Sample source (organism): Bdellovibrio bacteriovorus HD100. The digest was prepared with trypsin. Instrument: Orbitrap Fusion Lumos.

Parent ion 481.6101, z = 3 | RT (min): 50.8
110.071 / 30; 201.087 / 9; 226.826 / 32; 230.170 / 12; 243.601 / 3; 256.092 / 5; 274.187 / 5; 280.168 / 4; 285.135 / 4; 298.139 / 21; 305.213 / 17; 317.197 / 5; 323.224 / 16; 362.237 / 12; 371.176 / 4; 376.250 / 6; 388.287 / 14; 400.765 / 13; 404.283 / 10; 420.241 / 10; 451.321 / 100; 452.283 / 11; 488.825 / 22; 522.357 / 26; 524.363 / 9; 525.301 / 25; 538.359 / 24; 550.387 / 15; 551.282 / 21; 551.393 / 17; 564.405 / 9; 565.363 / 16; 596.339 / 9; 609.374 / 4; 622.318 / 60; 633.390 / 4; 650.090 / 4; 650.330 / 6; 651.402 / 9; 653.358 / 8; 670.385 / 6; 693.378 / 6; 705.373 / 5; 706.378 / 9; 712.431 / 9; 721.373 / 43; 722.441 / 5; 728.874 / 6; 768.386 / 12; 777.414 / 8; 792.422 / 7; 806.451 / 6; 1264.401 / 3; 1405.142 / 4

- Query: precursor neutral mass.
  The m/z less the proton mass (1.00728), all multiplied by 3, is 1441.808 Da.

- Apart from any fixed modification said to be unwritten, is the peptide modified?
  Yes. Reportable: a TMTpro tag on the N-terminus and a TMTpro tag on K8.

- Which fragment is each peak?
  305.213  whole tag
317.197  y3-18^2
420.241  b1
451.321  y1
522.357  y2
551.282  b2
622.318  b3
633.390  y3-18
651.402  y3
722.441  y4
792.422  b5

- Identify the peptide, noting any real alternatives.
  1. (tmtpro)-DMAVAEAK(tmtpro) (confidence 0.99)

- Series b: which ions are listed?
  b1, b2, b3 and b5.

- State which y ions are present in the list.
  y1, y2, y3 and y4.